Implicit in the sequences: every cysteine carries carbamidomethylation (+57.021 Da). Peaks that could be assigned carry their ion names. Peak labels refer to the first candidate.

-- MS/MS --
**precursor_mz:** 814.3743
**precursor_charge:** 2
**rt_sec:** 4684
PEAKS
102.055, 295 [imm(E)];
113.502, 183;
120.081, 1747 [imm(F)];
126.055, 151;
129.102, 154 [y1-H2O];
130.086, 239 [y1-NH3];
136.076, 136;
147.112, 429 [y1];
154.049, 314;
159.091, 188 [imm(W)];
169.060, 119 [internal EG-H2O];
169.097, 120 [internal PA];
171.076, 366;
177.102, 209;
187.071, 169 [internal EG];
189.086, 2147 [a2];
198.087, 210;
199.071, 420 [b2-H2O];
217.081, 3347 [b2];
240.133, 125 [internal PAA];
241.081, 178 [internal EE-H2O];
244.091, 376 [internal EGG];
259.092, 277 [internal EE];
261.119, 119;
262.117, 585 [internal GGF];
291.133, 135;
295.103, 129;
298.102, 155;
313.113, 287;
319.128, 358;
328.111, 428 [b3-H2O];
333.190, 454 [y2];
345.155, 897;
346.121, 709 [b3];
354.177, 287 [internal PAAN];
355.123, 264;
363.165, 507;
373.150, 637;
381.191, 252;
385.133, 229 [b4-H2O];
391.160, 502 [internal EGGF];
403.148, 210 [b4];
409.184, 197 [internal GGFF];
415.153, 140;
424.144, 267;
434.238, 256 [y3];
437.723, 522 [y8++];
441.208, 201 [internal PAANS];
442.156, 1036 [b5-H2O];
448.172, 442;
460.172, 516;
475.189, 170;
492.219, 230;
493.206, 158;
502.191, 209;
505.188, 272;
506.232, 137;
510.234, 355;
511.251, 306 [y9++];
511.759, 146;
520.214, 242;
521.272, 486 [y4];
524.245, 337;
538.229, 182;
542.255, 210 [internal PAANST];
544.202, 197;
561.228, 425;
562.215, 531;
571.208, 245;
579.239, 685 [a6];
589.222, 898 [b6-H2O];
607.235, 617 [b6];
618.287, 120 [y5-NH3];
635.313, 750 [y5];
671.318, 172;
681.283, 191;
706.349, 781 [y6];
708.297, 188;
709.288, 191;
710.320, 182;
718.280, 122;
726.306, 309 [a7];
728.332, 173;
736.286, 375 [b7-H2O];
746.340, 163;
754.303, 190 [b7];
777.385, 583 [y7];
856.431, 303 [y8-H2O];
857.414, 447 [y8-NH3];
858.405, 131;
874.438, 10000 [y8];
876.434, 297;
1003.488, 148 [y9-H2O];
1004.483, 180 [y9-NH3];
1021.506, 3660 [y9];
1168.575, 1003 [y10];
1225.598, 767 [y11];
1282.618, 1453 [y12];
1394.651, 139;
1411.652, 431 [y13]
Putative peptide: SEEGGFFPAANSTWK
How sure: confident
Modified residues: none
Theoretical neutral mass: 1626.7314 Da
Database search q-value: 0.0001
Observed mass: 1626.734 Da
Stretches of unproven order: S1-E2

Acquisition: Organism of origin: Marchantia polymorpha. Thalli with rhizoids ground, urea/DTT extraction, chloroform-methanol precipitation, trypsin digest; pooled library SCX StageTip fractionation; EASY-nLC 1200 C18 nanoLC, Q Exactive Plus, data-dependent Top15 HCD. Sample details: run type: fraction series; material: thallus with rhizoids; pooled conditions: Tak-1, Tak-2, Mpfer-1, Mpmri-1; extract: strong cation exchange fractionation; fraction: SCX fraction 6. The protein sample was treated with trypsin for digestion. Setup: Q Exactive Plus, HCD.